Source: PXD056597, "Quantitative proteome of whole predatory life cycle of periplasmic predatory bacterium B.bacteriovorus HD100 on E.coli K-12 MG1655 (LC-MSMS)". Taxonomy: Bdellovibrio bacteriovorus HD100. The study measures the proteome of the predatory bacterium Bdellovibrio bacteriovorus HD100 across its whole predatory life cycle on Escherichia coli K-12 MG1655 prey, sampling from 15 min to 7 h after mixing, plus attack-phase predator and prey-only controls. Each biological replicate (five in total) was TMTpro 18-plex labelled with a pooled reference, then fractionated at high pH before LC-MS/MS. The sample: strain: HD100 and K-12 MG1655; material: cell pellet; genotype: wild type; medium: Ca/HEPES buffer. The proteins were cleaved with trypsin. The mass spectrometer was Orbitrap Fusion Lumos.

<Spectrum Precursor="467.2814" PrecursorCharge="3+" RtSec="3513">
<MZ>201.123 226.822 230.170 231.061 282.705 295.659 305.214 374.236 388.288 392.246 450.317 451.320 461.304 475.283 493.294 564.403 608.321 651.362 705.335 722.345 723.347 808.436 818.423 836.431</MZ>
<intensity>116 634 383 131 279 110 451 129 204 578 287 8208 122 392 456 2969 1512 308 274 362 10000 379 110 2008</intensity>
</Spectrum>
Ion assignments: 231.06 internal DD, 282.71 y2++, 305.21 tag ion, 392.25 b1, 451.32 y1, 475.28 b2-H2O, 493.29 b2, 564.40 y2, 608.32 b3, 705.34 b4-H2O, 723.35 b4, 808.44 a5, 818.42 b5-H2O, 836.43 b5
Rank 1: (+304.21)-STDDLLK(+304.21)
How sure: almost certain
Mods: a TMTpro tag on the N-terminus and a TMTpro tag on K7 | Calculated mass: 1398.8215 Da | Precursor error: +0.6 ppm | Bond coverage: 6 of 6 | Organism: Bdellovibrio bacteriovorus | Measured neutral mass: 1398.822 Da | Residues the ladder does not order: none